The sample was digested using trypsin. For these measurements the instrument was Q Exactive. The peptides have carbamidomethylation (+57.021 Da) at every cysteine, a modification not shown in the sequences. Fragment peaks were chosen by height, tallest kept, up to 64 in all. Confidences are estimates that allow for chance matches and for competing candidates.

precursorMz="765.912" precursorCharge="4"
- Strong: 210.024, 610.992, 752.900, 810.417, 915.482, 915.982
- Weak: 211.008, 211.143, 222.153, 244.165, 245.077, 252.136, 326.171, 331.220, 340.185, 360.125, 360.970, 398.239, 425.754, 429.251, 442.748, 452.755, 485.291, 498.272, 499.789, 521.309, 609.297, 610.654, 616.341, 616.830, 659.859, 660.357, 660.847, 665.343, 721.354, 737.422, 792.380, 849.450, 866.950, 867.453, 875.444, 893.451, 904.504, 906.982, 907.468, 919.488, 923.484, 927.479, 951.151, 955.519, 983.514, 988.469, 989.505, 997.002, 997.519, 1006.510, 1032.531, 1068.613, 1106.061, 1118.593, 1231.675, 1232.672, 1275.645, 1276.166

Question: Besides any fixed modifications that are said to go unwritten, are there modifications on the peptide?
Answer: No modifications to list.

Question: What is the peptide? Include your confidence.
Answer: IPTAKPELFAYPLDWSIVDSILMERR [0.99]

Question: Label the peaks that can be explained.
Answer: y2 331.220; y7 904.504; y7(2+) 452.755; y9 1118.593; y11(2+) 659.859; y12(2+) 752.900; y13(2+) 810.417; y14(2+) 866.950; y15(3+) 610.654; y16(2+) 997.002; y17(2+) 1032.531; y18(2+) 1106.061; y21(2+) 1275.645; b2 211.143; b7 737.422; b8(2+) 425.754; b10 1068.613; b11 1231.675; b11(2+) 616.341; b16(2+) 915.482; b16-NH3(2+) 906.982; PLD internal 326.171; PEL internal 340.185; PTAK internal 398.239; PELFAY internal 721.354; y15(3+) isotope 610.992; y11(2+) isotope 660.357; y14(2+) isotope 867.453; b16(2+) isotope 915.982; b11 isotope 1232.672

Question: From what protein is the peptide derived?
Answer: RNA-binding protein 25 (RBM25, P49756, Homo sapiens), residues 745 to 770; it is shared, with other genes numbering 1.

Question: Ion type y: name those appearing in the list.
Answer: y2, y7, y9, y11, y12, y13, y14, y15, y16, y17, y18 and y21.

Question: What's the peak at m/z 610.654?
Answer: The identity of the m/z 610.654 peak is y15(3+): the last 15 residues (PLDWSIVDSILMERR), charge 3+.